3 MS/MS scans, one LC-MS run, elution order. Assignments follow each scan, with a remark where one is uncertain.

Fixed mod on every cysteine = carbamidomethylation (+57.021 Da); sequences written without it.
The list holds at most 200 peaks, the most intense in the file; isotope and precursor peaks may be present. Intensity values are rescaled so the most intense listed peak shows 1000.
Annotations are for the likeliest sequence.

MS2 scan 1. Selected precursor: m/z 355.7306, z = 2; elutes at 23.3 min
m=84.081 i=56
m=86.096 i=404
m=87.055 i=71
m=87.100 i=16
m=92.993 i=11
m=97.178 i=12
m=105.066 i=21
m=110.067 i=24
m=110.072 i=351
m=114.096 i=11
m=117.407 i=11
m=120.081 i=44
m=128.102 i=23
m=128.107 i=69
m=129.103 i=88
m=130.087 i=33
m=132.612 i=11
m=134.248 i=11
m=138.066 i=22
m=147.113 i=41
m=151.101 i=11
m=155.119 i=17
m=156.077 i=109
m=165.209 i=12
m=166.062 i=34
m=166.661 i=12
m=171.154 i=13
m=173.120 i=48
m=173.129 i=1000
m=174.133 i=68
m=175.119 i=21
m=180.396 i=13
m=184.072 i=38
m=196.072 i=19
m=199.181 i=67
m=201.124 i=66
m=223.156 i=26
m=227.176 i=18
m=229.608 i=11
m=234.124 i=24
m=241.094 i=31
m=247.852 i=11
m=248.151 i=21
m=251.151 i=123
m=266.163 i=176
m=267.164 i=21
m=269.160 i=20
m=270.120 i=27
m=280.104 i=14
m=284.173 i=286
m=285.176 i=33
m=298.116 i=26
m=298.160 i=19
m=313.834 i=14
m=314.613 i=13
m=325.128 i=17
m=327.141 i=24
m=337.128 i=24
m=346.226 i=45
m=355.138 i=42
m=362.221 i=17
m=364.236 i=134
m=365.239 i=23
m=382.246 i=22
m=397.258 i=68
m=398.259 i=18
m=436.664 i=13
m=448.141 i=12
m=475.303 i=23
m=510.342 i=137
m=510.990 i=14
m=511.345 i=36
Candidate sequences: not identified
Neutral mass: 709.447 Da

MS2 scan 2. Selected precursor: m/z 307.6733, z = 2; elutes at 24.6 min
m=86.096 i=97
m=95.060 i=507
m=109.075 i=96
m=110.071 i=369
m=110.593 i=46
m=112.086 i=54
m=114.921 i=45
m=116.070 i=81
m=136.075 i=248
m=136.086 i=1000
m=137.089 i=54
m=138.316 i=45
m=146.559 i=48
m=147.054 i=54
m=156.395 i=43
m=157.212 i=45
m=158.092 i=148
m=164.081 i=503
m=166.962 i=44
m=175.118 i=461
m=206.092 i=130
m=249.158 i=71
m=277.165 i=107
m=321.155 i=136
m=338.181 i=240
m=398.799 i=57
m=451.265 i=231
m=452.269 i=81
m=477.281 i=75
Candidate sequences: none found
Neutral mass: 613.332 Da

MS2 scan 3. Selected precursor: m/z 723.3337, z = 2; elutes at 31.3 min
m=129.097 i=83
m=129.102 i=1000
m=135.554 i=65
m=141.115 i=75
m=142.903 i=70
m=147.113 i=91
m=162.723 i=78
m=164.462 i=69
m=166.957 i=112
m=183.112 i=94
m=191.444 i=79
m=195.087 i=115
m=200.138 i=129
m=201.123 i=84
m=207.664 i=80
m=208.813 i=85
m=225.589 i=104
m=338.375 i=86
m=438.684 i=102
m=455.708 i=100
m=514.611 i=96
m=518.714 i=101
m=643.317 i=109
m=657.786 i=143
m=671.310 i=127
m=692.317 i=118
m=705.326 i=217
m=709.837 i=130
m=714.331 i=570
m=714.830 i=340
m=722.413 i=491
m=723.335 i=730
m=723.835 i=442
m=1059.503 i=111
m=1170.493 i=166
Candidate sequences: not identified
Neutral mass: 1444.653 Da

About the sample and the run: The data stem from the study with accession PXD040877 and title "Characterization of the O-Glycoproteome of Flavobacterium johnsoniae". In terms of species, the sample is from Flavobacterium johnsoniae UW101. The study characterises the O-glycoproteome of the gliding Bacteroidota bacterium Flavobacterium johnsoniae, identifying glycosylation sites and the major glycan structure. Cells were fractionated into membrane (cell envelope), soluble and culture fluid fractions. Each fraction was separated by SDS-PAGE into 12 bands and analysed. Recorded for this sample: strain: UW101; extract: SDS-PAGE gel bands, trypsin digest. The protease here was trypsin. Mass spectrometer: Orbitrap Fusion Lumos.